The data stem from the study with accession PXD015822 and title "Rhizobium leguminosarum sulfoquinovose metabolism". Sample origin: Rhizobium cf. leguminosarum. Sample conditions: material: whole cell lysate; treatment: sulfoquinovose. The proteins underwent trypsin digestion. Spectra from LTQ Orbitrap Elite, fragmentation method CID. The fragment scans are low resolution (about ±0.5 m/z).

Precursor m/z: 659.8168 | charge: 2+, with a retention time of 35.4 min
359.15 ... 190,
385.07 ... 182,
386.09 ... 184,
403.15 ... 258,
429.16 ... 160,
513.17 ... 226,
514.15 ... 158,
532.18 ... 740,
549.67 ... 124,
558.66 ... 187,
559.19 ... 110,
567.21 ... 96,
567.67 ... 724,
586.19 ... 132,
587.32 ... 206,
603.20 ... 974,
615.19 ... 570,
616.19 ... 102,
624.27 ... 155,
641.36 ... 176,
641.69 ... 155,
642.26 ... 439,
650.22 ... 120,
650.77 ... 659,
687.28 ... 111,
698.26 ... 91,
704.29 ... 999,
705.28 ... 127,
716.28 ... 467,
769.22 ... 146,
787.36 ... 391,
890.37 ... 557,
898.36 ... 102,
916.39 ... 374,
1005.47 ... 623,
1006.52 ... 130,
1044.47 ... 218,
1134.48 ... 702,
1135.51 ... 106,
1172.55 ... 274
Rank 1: ALEDWTAEQQK (weak, 50%); or AIEDWTAEQQK (weak, 50%)
The I/L forms fit the peaks equally well.
Observed mass: 1317.619 Da
Fragment assignments (best match):
386.09 y3-NH3
403.15 y3
429.16 b4
532.18 y4
567.67 y9++
603.20 y5
615.19 b5
616.19 b5 iso1
624.27 y10++
650.77 prec-H2O++
687.28 y6-NH3
698.26 b6-H2O
704.29 y6
705.28 y6 iso1
716.28 b6
769.22 b7-H2O
787.36 b7
890.37 y7
898.36 b8-H2O
916.39 b8
1005.47 y8
1006.52 y8 iso1
1044.47 b9
1134.48 y9
1135.51 y9 iso1
1172.55 b10